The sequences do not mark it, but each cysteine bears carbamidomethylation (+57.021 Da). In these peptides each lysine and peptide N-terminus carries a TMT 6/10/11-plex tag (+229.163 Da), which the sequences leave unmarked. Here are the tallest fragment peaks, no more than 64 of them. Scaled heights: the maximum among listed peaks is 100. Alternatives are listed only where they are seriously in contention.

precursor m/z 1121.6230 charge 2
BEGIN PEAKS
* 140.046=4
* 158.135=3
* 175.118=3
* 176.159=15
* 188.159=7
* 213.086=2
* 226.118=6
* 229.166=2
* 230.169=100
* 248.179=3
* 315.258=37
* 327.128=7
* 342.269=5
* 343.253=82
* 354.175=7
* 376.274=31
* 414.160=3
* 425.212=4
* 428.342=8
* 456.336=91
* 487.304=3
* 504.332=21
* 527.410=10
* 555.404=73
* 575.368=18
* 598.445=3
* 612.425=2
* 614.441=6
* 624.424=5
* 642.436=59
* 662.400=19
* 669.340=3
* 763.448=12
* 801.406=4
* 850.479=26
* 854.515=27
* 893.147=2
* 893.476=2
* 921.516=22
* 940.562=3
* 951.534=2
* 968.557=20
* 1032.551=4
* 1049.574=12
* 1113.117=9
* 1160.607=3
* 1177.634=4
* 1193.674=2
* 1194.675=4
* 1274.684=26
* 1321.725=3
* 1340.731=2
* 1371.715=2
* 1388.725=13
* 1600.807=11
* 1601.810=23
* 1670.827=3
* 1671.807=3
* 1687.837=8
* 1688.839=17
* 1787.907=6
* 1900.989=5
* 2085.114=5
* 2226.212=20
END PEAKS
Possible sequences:
* ILVSPDNPQQASTSAQK | 99%
Formula: C91[13C]8H166N24[15N]2O32
Calculated mass: 2241.2371 Da
Precursor error: -2.5 ppm
Matched intensity: 84%
Backbone bonds with an ion: 15 of 16
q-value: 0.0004
Source protein: Vesicle tethering protein Uso1/P115-like head domain-containing protein (NEMVEDRAFT_v1g181511, A7RSQ0)
Organism: Nematostella vectensis
Precursor neutral mass: 2241.231 Da
Assigned peaks: internal-PD at 213.086 | internal-PQ at 226.118 | intact tag at 230.169 | a1 at 315.258 | internal-PDN at 327.128 | b1 at 343.253 | internal-PQQ at 354.175 | y1 at 376.274 | internal-SPDN at 414.160 | internal-PQQA at 425.212 | a2 at 428.342 | b2 at 456.336 | y2-NH3 at 487.304 | y2 at 504.332 | a3 at 527.410 | b3 at 555.404 | y3 at 575.368 | a4 at 614.441 | b4-H2O at 624.424 | b4 at 642.436 | y4 at 662.400 | y5 at 763.448 | y6 at 850.479 | b6 at 854.515 | y7 at 921.516 | a7 at 940.562 | b7-NH3 at 951.534 | b7 at 968.557 | y8-NH3 at 1032.551 | y8 at 1049.574 | p-NH3^2 at 1113.117 | y9-NH3 at 1160.607 | y9 at 1177.634 | b9 at 1193.674 | y10 at 1274.684 | b10 at 1321.725 | y11 at 1388.725 | y13 at 1600.807 | y14 at 1687.837

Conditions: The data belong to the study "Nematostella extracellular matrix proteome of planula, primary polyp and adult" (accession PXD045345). Sample organism: Nematostella vectensis. Sample conditions: material: decellularized mesoglea (extracellular matrix). Protein digestion was performed with trypsin. Instrument = Q Exactive.